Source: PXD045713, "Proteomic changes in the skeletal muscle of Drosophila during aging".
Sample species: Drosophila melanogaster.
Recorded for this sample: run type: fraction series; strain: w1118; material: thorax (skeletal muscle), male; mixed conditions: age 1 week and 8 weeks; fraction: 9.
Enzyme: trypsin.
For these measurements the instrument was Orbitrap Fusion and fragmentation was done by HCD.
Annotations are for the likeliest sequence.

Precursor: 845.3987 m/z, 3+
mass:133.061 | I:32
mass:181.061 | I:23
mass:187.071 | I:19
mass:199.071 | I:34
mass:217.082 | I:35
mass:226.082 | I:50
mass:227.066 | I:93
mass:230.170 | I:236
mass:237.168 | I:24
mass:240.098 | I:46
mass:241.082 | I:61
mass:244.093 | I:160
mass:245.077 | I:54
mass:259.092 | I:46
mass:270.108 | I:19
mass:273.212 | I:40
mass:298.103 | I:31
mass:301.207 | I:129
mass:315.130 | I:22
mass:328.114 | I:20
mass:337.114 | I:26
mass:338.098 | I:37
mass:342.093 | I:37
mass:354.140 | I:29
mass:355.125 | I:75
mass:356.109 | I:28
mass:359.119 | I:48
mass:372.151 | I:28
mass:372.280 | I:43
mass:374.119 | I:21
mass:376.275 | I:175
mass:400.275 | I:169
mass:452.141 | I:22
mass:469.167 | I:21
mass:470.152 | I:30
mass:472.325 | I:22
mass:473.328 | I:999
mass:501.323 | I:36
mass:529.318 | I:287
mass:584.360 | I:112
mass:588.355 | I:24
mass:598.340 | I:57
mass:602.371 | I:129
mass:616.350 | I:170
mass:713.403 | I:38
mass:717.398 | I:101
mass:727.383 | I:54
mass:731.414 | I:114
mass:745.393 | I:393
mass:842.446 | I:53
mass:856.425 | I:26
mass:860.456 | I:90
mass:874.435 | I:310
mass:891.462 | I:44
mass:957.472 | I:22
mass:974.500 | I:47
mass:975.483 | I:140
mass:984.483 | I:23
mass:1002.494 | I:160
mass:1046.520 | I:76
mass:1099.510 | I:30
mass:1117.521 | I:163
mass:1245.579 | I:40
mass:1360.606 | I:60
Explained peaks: y1 +K(+229.16) (376.275), y2 +P (473.328), y2 2+ (237.168), y3 +E (602.371), y4 +E (731.414), y5 +E (860.456), y6 +D (975.483), y7 +A (1046.520), b1 +(+229.16)-A (301.207), b2 +V (400.275), b3 +E (529.318), b4 +S (616.350), b5 +E (745.393), b6 +E (874.435), b7 +Q (1002.494), b8 +D (1117.521), b9 +Q (1245.579), b10 +D (1360.606), y3-H2O (584.360), y4-H2O (713.403), y5-H2O (842.446), y6-H2O (957.472), b4-H2O (598.340), b5-H2O (727.383), b6-H2O (856.425), b7-H2O (984.483), b8-H2O (1099.510), a1 (273.212), a2 (372.280), a3 (501.323), a4 (588.355), a5 (717.398), a7 (974.500), internal AD (187.071), internal ES-H2O (199.071), internal ES (217.082), internal DE-H2O (227.066), internal EE-H2O (241.082), internal QD (244.093), internal DE (245.077), internal EE (259.092), internal DQA (315.130), internal DEE-H2O (356.109), internal DQD (359.119), internal QDQ (372.151), internal DEE (374.119), whole tag (230.170)
Shortlist:
#1 (+229.16)-AVESEEQDQDQADEEEPK(+229.16)	very strong
Modifications: a TMT 6/10/11-plex tag on the N-terminus and a TMT 6/10/11-plex tag on K18 | Elemental formula: C98[13C]8H166N24[15N]2O45 | Calculated mass: 2533.1709 Da | Precursor mass error: +1.3 ppm | Bond coverage: 17 of 17 | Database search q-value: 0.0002 | Taxon: Drosophila melanogaster | Observed mass: 2533.174 Da | Order not fixed by the main ion series: none